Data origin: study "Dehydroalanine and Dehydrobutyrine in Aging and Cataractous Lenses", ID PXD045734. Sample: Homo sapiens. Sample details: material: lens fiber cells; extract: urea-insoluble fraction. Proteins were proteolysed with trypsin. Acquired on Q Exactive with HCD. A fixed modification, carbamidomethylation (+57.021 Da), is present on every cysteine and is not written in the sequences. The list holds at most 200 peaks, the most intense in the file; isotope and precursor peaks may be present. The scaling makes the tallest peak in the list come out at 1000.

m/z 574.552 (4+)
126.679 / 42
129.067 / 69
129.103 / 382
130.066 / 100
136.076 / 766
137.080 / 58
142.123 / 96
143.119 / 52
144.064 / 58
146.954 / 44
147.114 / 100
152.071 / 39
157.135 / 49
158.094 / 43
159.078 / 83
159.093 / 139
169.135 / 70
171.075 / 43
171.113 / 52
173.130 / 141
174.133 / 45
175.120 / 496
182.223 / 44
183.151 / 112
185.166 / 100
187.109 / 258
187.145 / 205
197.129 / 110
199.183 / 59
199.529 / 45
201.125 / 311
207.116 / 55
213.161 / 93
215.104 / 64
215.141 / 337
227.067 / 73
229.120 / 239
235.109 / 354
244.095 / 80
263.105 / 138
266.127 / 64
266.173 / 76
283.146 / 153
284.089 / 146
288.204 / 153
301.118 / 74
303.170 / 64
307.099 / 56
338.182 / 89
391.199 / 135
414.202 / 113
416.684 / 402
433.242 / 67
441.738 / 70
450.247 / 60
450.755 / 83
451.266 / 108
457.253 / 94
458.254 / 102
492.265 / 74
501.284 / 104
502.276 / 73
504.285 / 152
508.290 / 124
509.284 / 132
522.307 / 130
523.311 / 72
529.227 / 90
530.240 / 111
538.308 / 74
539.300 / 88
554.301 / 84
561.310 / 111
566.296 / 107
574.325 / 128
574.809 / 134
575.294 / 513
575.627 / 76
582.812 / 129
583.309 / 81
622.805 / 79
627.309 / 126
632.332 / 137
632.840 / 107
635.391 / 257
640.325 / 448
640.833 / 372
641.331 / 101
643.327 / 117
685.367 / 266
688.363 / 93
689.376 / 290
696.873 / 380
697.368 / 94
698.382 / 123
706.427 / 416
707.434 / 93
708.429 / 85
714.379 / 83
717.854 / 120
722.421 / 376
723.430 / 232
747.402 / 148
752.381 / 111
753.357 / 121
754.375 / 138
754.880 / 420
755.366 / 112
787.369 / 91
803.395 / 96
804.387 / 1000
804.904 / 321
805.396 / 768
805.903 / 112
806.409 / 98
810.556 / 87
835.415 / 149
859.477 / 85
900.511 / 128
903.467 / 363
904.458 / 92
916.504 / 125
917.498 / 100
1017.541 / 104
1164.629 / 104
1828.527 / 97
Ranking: {"KFDLGQDVIDFTGH[Oxidation]ALALYR": 0.70}
Observed mass: 2294.179 Da
Peaks accounted for: 804.387 = b7; 805.396 = b7 isotope; 136.076 = immonium Y; 175.120 = y1; 640.325 = y11++; 706.427 = y6; 696.873 = y12++; 903.467 = b8; 689.376 = b6; 635.391 = y5; 504.285 = b4; 391.199 = b3; 509.284 = y9++; 522.307 = y4; 582.812 = y10++; 916.504 = y8; 414.202 = int(DLGQ); 561.310 = b5; 451.266 = y3; 566.296 = b10++; 1164.629 = y10; 1017.541 = y9; 688.363 = y12-NH3++; 707.434 = y6 isotope; 787.369 = b7-NH3; 338.182 = y2; 859.477 = y7; 583.309 = y10++ isotope; 301.118 = int(GQD); 523.311 = y4 isotope; 450.247 = y8-NH3++; 137.080 = immonium Y isotope; 158.094 = y1-NH3